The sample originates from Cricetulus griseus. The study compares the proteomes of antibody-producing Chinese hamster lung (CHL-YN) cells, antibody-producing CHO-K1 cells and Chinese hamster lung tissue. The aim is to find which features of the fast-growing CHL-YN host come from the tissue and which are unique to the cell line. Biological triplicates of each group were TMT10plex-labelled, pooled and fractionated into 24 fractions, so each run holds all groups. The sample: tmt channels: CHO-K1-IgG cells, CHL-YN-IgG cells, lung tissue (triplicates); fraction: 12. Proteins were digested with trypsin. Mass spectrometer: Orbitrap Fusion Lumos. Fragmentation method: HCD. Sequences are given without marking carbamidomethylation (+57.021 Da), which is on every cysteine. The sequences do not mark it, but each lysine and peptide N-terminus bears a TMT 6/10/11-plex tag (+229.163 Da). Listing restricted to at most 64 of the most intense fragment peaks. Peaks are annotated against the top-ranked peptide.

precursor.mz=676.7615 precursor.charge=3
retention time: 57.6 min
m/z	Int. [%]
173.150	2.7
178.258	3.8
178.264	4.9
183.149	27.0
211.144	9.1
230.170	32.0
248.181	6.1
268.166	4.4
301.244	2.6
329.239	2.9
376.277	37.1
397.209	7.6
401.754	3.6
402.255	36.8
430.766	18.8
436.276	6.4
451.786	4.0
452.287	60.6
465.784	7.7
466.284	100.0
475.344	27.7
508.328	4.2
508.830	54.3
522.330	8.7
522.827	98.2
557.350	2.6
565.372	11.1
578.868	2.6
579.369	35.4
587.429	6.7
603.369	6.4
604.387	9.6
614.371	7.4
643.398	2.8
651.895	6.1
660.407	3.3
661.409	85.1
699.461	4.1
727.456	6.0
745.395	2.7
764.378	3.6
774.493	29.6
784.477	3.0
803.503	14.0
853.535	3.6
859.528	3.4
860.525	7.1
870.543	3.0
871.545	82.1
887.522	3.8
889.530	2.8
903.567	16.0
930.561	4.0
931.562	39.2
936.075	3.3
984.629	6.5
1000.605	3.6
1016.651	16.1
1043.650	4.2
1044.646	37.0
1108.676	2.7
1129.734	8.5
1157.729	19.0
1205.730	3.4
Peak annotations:
- int(LP-CO), 183.149
- int(LP), 211.144
- whole tag, 230.170
- int(PIG), 268.166
- y(1), 376.277
- int(PIGE), 397.209
- b(3)^2, 402.255
- b(4)^2, 430.766
- y(6)^2, 436.276
- b(5)^2, 466.284
- y(2), 475.344
- b(6)^2, 522.827
- b(7)^2, 579.369
- b(1), 587.429
- y(3), 604.387
- y(4)-H2O, 643.398
- y(4), 661.409
- y(5), 774.493
- b(3), 803.503
- y(6)-H2O, 853.535
- b(4), 860.525
- y(6), 871.545
- a(5), 903.567
- b(5), 931.562
- y(7), 984.629
- a(6), 1016.651
- b(6), 1044.646
- a(7), 1129.734
- b(7), 1157.729
Top hit: KTDGALLPIGEVK
Reliability: 0.99
Not ruled out: none found
Mods: only the fixed ones
Formula: C84[13C]12H165N18[15N]3O25
Calculated monoisotopic mass: 2027.2599 Da
Precursor mass error: +1.4 ppm
Protein: Intercellular adhesion molecule 1 (ICAM1, Q9ERF7)
Position in protein: 430-442
Organism: Cricetulus griseus
Neutral mass: 2027.263 Da